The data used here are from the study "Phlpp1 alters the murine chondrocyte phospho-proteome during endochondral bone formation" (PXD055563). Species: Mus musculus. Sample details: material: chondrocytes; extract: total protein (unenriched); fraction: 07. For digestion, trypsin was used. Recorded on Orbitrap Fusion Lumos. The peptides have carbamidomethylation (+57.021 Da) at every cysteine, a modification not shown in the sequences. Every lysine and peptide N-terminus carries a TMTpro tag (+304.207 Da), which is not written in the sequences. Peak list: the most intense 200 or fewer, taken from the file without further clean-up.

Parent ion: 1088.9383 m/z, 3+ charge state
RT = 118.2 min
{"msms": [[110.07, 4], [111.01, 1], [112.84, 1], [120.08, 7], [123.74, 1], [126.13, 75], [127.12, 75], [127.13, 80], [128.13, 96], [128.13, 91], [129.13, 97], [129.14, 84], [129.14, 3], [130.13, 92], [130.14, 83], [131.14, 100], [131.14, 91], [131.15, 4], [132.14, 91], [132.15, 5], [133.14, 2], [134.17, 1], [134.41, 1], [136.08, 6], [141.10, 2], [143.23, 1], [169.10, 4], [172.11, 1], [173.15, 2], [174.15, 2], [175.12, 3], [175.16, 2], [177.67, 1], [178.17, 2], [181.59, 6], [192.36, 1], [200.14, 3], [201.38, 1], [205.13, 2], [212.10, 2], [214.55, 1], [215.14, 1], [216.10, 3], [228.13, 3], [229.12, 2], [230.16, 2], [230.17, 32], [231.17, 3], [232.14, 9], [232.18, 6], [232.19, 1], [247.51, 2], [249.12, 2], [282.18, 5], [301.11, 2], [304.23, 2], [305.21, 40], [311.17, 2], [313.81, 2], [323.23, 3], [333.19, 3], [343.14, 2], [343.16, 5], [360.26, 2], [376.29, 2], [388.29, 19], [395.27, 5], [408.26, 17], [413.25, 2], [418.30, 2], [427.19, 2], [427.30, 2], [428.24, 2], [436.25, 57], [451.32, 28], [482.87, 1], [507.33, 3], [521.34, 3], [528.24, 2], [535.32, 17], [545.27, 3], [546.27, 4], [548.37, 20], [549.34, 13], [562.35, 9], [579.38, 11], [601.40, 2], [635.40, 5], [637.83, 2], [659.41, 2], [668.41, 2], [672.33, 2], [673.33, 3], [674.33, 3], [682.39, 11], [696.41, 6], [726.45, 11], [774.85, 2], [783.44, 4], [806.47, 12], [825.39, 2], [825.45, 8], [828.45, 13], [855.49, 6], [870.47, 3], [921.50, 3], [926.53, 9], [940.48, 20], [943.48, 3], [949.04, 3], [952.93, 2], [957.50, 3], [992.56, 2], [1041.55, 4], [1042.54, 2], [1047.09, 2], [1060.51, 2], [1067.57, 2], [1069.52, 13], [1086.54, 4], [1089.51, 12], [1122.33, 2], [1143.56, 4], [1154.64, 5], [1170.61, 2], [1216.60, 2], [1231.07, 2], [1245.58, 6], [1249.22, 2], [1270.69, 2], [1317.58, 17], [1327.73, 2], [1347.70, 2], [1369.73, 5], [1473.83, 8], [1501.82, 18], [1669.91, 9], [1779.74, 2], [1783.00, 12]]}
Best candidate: MIFEDEKPALLSQIDAEFQK (very high, 99%)
Mods: only the fixed ones
Chemical formula: C130[13C]21H241N27[15N]6O43S
Monoisotopic mass: 3263.7933 Da
Precursor mass error: -0.1 ppm
Intensity explained: 80%
Backbone bonds with an ion: 17 of 19
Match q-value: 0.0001
From protein: Cytoskeleton-associated protein 5 (Ckap5, A2AGT5)
Position in protein: 792-811
Taxon: Mus musculus
Precursor neutral mass: 3263.793 Da
Order taken from the database: P8-A9, S12-Q13
Fragment ions: 120.08 -> imm(F), 126.13 -> tag reporter, 127.12 -> tag reporter, 127.13 -> tag reporter, 128.13 -> tag reporter, 128.13 -> tag reporter, 129.13 -> tag reporter, 129.14 -> tag reporter, 129.14 -> tag reporter, 130.13 -> tag reporter, 130.14 -> tag reporter, 131.14 -> tag reporter, 131.14 -> tag reporter, 131.15 -> tag reporter, 132.14 -> tag reporter, 132.15 -> tag reporter, 133.14 -> tag reporter, 141.10 -> internal PA-28, 169.10 -> internal PA, 216.10 -> internal SQ, 229.12 -> internal ID, 282.18 -> internal PAL, 305.21 -> tag ion, 395.27 -> internal PALL, 408.26 -> a1, 436.25 -> b1, 451.32 -> y1, 521.34 -> a2, 549.34 -> b2, 562.35 -> y2-17, 579.38 -> y2, 601.40 -> internal KPA, 659.41 -> internal EKP, 668.41 -> a3, 696.41 -> b3, 726.45 -> y3, 825.45 -> b4, 855.49 -> y4, 926.53 -> y5, 940.48 -> b5, 1041.55 -> y6, 1047.09 -> b13-18^2+, 1069.52 -> b6, 1154.64 -> y7, 1369.73 -> y9, 1473.83 -> a7, 1501.82 -> b7, 1669.91 -> b9, 1783.00 -> b10